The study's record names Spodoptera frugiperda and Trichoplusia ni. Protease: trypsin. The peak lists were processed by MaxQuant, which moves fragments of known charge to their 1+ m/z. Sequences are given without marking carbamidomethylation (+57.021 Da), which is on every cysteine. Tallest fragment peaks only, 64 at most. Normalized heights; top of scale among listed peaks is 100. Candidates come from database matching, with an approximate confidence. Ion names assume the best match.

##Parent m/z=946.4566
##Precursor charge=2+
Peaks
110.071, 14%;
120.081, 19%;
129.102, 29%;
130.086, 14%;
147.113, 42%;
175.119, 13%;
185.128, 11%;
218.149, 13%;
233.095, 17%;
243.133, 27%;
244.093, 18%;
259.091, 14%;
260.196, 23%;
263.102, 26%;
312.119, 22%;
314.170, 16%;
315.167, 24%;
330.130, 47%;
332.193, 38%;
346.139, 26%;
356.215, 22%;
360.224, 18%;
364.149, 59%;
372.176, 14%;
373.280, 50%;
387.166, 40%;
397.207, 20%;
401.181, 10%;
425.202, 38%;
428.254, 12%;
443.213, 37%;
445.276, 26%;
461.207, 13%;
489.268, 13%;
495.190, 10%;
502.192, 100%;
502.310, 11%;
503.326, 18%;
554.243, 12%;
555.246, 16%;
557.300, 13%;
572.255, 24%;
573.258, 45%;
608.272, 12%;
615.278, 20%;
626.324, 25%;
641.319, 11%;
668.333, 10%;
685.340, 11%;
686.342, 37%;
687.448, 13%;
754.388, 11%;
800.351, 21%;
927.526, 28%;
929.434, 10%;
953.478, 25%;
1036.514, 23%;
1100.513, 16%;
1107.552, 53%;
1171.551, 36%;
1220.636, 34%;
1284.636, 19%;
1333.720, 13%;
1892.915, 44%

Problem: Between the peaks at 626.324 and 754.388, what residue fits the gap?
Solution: Gap: 128.064 | Match: glutamine (Q) | Residue mass: 128.059

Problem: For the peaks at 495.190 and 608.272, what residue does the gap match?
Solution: A difference of 113.082 is observed; it matches leucine or isoleucine (L/I), residue mass 113.084.

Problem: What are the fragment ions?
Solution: y1 +K 147.113, y4 +GGV 360.224, y5 +E 489.268, y6 +H 626.324, y7 +Q 754.388, y9 +AQ 953.478, y10 +M[Oxidation] 1100.513, y11 +A 1171.551, y12 +L 1284.636, b2 +FD 263.102, b3 +T 364.149, b4 +M 495.190, b5 +L 608.272, y1-H2O 129.102, y1-NH3 130.086, y10-CH4SO 1036.514, y11-CH4SO 1107.552, y12-CH4SO 1220.636, y13-CH4SO 1333.720, b3-H2O 346.139, int. EGG 244.093, int. DTML 461.207, imm. H 110.071, imm. F 120.081

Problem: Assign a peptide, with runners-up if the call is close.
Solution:
1. FDTMLLAM[Oxidation]AQQHEGGVK | 0.99